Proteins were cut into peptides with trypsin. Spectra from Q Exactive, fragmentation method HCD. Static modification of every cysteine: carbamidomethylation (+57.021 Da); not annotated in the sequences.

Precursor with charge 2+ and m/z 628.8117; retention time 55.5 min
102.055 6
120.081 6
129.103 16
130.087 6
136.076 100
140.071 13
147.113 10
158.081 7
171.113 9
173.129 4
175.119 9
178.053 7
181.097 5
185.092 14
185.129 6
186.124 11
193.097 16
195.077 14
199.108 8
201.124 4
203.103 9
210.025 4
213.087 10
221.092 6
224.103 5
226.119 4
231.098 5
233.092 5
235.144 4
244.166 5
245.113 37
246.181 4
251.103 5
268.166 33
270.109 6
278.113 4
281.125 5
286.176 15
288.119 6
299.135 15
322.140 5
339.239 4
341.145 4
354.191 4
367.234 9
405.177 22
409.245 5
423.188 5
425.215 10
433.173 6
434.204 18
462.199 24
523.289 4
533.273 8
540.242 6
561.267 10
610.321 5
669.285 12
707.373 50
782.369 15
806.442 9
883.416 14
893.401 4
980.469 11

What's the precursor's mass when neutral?
1255.609 Da, obtained as 2 × (m/z − 1.00728).

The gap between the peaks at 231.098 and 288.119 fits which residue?
For a gap of 57.021, the match is glycine (G), with residue mass 57.021.

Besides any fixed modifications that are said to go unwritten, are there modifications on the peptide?
No.

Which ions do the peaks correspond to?
147.113 (y(1)), 246.181 (y(2)), 409.245 (y(3)), 523.289 (y(4)), 610.321 (y(5)), 707.373 (y(6)), 354.191 (y(6)²⁺), 806.442 (y(7)), 231.098 (b(2)), 288.119 (b(3)), 129.103 (y(1)-H2O), 130.087 (y(1)-NH3), 213.087 (b(2)-H2O), 270.109 (b(3)-H2O), 433.173 (b(4)-H2O), 102.055 (a(1)), 203.103 (a(2)), 281.125 (int. PSN-H2O), 299.135 (int. PSN), 322.140 (int. TGY), 462.199 (int. PSNY), 561.267 (int. PSNYV), 136.076 (immonium Y)

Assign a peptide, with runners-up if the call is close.
ETGYVPSNYVK (confident, 99%)